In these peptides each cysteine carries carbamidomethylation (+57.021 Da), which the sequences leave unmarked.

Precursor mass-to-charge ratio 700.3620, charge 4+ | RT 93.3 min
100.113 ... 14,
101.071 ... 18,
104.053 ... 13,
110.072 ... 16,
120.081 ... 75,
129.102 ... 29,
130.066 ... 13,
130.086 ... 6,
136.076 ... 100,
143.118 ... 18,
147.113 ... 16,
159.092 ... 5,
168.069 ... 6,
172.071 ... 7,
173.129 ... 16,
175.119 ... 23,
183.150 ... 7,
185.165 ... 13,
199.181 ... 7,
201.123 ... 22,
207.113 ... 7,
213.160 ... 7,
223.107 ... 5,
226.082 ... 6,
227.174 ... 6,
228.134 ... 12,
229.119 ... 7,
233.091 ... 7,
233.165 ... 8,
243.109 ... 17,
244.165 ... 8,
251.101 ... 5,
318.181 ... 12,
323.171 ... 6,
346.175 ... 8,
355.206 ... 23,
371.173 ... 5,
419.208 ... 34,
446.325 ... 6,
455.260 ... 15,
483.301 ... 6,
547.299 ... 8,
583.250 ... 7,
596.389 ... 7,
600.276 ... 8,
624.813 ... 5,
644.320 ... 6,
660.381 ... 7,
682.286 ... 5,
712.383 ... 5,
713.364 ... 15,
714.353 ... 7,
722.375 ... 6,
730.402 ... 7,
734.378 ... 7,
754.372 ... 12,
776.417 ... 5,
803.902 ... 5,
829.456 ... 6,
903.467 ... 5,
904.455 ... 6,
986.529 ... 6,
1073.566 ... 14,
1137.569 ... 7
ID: NGQGFILVYSLVNQQSFQDIKPM(+15.99)R (highly likely, 90%)
Modifications: oxidation on M23 | Calculated monoisotopic mass: 2797.4221 Da | Bonds covered: 10 of 23
Fragment matches: 136.076 (Y immonium), 120.081 (F immonium), 419.208 (y_3), 355.206 (y_3-CH4SO), 175.119 (y_1), 201.123 (int(SL)), 101.071 (Q immonium), 243.109 (int(NQ)), 173.129 (int(SL-CO)), 713.364 (b_7-NH3), 455.260 (int(LVNQ)), 1073.566 (y_9-CH4SO), 185.165 (int(LV-CO)), 104.053 (M immonium), 318.181 (int(GFI)), 754.372 (y_12^2+), 600.276 (b_6-NH3), 547.299 (y_4), 660.381 (y_5), 233.091 (int(YS-H2O)), 229.119 (int(DI)), 199.181 (int(IL-CO)), 1137.569 (y_9), 172.071 (b_2), 596.389 (y_5-CH4SO), 213.160 (int(LV)), 829.456 (b_8), 227.174 (int(IL)), 483.301 (y_4-CH4SO), 903.467 (y_7), 712.383 (b_7-H2O), 803.902 (y_13^2+), 223.107 (int(YS-CO)), 624.813 (y_10-NH3^2+), 251.101 (int(YS))

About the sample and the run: The biological source of the sample is Homo sapiens. Proteins were proteolysed with trypsin. Acquired with HCD fragmentation.